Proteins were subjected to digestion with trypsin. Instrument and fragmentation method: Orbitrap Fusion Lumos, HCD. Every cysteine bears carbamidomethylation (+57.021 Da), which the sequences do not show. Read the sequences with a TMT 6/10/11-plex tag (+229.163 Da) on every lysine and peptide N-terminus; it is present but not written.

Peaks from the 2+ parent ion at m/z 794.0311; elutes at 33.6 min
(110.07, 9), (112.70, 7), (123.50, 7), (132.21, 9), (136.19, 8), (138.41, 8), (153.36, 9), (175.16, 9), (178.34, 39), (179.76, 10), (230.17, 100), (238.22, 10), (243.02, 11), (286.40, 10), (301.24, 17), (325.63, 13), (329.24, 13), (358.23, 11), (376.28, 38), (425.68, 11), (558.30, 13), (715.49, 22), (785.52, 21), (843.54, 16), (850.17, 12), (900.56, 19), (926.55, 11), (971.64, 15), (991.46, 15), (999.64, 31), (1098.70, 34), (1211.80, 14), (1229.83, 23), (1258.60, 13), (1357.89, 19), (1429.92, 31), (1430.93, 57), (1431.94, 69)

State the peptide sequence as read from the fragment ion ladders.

Precursor m/z 794.0311, charge 2+, neutral mass 1586.048 Da.

b ladder (N-terminus first), start = proton (1.007):
b1 358.23: +357.22 = Q with the terminal +229.16
b2 715.49: +357.26 = K(+229.16)
b3 843.54: +128.05 = Q
b4 900.56: +57.02 = G
b5 999.64: +99.08 = V
b6 1098.70: +99.06 = V
b7 1211.80: +113.10 = L/I
From: last b ion; to: whole peptide (MH+ - H2O); difference: 357.24 = K(+229.16)

For the matched peptide, QKQGVVLK, the calculated mass is 1586.049 Da. These steps cannot tell L from I.

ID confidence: 99%
What each peak is: whole tag 230.17; y1+ 376.28; b6+ 1098.70; b5+ 999.64; y7+ 1229.83; b2+ 715.49; precursor-NH3++ 785.52; b4+ 900.56; b3+ 843.54; a5+ 971.64; b7+ 1211.80; b1+ 358.23